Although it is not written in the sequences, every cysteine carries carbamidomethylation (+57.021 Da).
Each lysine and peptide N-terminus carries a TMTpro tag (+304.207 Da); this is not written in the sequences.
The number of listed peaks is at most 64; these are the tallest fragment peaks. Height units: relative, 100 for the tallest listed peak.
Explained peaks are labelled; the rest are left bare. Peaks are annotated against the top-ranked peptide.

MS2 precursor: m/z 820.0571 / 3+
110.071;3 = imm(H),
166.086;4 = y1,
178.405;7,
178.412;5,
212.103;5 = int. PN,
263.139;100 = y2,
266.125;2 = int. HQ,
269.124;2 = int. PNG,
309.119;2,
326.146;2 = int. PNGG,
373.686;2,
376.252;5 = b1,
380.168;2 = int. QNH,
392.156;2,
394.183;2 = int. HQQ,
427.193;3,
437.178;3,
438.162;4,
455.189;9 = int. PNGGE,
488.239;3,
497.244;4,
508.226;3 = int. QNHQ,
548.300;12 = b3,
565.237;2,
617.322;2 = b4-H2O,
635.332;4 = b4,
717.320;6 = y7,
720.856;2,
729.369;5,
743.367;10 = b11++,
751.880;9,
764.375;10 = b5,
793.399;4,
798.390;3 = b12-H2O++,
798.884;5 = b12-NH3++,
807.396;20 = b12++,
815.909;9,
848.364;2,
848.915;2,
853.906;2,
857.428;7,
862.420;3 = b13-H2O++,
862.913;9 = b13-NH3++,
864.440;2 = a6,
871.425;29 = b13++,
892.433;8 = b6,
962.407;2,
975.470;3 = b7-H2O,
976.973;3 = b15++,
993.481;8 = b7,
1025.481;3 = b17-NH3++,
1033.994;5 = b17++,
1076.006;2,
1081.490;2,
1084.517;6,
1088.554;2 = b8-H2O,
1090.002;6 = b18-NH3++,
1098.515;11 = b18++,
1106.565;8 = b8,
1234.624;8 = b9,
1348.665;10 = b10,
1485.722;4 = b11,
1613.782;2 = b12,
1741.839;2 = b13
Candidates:
1. AGDSEQTLQNHQQPNGGEPF (99%)
Modifications: only the fixed ones; Theoretical neutral mass: 2457.1481 Da; Mass error: +0.5 ppm; Intensity explained: 79%; Backbone bonds with an ion: 16 of 19; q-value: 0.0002; Taxon: Homo sapiens; Cleavage: one end was not made by the enzyme; Stretches of unproven order: G2-D3, P14-N15

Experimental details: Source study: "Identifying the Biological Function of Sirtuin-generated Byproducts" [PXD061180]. The biological material was derived from Homo sapiens. Digestion of the proteins employed trypsin. Spectra from Orbitrap Fusion Lumos, fragmentation method HCD.